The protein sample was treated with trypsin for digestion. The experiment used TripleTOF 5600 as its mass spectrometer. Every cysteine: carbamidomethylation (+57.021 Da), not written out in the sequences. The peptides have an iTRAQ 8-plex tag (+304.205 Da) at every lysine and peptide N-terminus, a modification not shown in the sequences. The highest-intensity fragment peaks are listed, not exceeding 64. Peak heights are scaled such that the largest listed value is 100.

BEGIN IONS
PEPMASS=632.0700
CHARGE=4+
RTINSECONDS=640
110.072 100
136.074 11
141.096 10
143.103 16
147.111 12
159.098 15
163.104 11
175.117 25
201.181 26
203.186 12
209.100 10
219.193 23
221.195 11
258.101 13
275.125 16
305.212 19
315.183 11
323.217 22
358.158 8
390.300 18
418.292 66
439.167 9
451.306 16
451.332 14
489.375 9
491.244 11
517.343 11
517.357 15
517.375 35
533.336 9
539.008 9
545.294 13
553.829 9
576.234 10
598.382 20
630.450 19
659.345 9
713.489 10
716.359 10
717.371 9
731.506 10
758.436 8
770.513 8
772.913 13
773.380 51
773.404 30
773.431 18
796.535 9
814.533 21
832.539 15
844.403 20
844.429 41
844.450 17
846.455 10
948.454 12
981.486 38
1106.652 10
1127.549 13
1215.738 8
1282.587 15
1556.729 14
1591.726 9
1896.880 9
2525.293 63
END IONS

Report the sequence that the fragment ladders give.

The 4+ precursor at m/z 632.0700 corresponds to a neutral mass of 2524.251 Da.

Reading from the C-terminal end, the y series starts at water plus a proton (19.018):
y1 175.117: +156.099 = R
y? 545.294: +370.177 = a stretch that the mass alone does not identify
y? 659.345: +114.051 = N
y? 716.359: +57.014 = G
y? 773.380: +57.021 = G
y? 844.429: +71.049 = A
y? 981.486: +137.057 = H
y? 1282.587: +301.101 = a gap consistent with D + W
Final y -> MH+: 1242.67 = a stretch that the mass alone does not identify

Here is the b series, read from the N-terminus and starting from a proton (1.007):
b1 418.292: +417.285 = L/I with the terminal +304.21
b2 517.357: +99.065 = V
b3 630.450: +113.093 = L/I
b4 731.506: +101.056 = T
b5 832.539: +101.033 = T
b7 1106.652: +274.113 = possibly H + H

Between the cleavages of b 1106.652 and y 1282.587, by the precursor mass: 137.03 = H

These steps get as far as LVLTT{274.113}H{301.101}HAGGN{370.177}R, leaving the gaps open. Read L as L or I.

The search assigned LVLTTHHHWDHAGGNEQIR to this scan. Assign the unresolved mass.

HH accounts for the 274.113 gap (calc. 274.118).
WD accounts for the 301.101 gap (calc. 301.106).
EQI accounts for the 370.177 gap (calc. 370.185).
Peptide mass: 2524.299 Da (calculated).

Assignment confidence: almost certain
Annotated peaks: {"110.072": "immonium H", "175.117": "y1", "209.100": "internal HA", "275.125": "internal HH", "305.212": "cleaved tag", "390.300": "a1", "418.292": "b1", "439.167": "internal HWD", "489.375": "a2", "491.244": "y9++", "517.357": "b2", "545.294": "y4", "553.829": "b7++", "630.450": "b3", "659.345": "y5", "713.489": "b4-H2O", "716.359": "y6", "731.506": "b4", "772.913": "b10++", "773.380": "y7", "814.533": "b5-H2O", "832.539": "b5", "844.429": "y8", "948.454": "y16++", "981.486": "y9", "1106.652": "b7", "1282.587": "y11", "1556.729": "y13", "2525.293": "prec"}